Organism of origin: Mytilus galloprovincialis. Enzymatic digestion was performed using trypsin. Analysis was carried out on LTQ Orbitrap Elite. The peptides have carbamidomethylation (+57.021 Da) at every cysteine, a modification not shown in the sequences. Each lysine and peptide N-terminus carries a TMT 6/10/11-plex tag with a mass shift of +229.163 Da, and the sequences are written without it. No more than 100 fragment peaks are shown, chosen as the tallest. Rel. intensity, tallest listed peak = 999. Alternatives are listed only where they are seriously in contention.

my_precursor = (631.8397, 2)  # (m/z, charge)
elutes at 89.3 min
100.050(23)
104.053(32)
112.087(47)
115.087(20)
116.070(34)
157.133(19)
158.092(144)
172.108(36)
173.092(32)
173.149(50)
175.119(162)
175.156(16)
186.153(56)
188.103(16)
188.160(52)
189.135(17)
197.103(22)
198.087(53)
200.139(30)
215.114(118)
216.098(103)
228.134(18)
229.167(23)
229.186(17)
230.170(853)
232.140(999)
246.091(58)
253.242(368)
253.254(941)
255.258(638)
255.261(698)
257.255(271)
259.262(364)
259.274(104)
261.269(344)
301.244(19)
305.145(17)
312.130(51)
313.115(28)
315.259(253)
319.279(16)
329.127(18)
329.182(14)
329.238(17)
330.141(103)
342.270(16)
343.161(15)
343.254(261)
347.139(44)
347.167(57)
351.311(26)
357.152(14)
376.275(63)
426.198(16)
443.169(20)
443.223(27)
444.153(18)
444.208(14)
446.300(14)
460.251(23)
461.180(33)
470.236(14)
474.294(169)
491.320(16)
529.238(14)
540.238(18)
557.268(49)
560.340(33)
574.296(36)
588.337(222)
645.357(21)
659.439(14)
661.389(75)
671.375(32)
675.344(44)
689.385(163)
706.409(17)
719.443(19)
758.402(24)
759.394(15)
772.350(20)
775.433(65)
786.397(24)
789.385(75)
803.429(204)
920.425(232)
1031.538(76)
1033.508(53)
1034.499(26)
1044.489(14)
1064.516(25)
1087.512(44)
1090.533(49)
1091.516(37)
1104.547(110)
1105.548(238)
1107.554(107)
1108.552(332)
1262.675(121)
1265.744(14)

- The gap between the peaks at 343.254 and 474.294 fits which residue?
  The two peaks differ by 131.040; this matches methionine (M), residue mass 131.040.

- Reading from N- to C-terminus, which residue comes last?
  Arginine, symbol R.

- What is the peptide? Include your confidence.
  IMNTNIDGR, probability 0.99

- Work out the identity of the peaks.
  104.053: immonium M; 112.087: immonium R-NH3; 158.092: y1-NH3+; 175.119: y1+; 215.114: y2-NH3+; 230.170: cleaved tag; 232.140: y2+; 315.259: a1+; 329.127: int. MNT-H2O; 329.182: int. TNI; 330.141: y3-NH3+; 343.161: int. NID; 343.254: b1+; 347.139: int. MNT; 347.167: y3+; 443.223: y4-NH3+; 444.208: int. TNID; 446.300: a2+; 460.251: y4+; 461.180: int. MNTN; 474.294: b2+; 557.268: y5-NH3+; 560.340: a3+; 574.296: y5+; 588.337: b3+; 661.389: a4+; 671.375: b4-H2O+; 675.344: y6+; 689.385: b4+; 775.433: a5+; 786.397: b5-NH3+; 789.385: y7+; 803.429: b5+; 920.425: y8+; 1031.538: b7+; 1262.675: p+

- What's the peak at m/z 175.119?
  For m/z 175.119, the assignment is y1+: the last residue (R), charge 1+.